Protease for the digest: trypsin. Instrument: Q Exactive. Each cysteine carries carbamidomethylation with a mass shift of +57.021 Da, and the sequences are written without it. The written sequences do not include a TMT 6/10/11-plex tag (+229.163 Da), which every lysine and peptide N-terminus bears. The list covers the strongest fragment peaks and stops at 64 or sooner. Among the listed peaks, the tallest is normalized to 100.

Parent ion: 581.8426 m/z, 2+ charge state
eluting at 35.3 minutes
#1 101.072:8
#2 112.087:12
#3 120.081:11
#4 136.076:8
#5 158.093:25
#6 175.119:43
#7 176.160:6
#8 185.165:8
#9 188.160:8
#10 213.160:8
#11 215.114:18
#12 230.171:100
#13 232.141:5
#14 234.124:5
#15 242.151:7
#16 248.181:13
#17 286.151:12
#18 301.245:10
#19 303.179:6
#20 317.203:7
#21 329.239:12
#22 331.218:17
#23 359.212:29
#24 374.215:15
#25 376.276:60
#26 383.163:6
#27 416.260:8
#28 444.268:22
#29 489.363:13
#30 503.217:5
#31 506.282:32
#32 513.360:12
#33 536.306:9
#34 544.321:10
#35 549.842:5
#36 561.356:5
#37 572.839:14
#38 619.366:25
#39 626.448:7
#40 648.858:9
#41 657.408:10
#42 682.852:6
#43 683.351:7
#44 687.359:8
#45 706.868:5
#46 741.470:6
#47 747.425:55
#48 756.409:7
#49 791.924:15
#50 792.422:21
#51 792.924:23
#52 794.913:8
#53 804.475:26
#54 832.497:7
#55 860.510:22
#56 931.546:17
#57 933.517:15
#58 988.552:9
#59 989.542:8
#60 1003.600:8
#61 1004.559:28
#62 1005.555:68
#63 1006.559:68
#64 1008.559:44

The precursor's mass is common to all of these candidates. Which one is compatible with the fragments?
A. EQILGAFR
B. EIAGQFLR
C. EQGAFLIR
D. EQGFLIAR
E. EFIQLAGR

EFIQLAGR, listed as E. Totals of matched b and y ions: 4 for A, 4 for B, 4 for C, 4 for D and 13 for E.

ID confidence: 99%
Labelled peaks: [(230.17, "whole tag"), (747.43, "b4"), (175.12, "y1"), (506.28, "b2"), (359.21, "b1"), (804.48, "y7"), (619.37, "b3"), (158.09, "y1-NH3"), (860.51, "b5"), (215.11, "y2-NH3"), (331.22, "a1"), (931.55, "b6"), (572.84, "p-H2O++"), (286.15, "y3-NH3"), (112.09, "Imm-R-NH3"), (120.08, "Imm-F"), (544.32, "y5"), (657.41, "y6"), (101.07, "Imm-Q"), (416.26, "y4"), (242.15, "internal LAG"), (303.18, "y3"), (232.14, "y2")]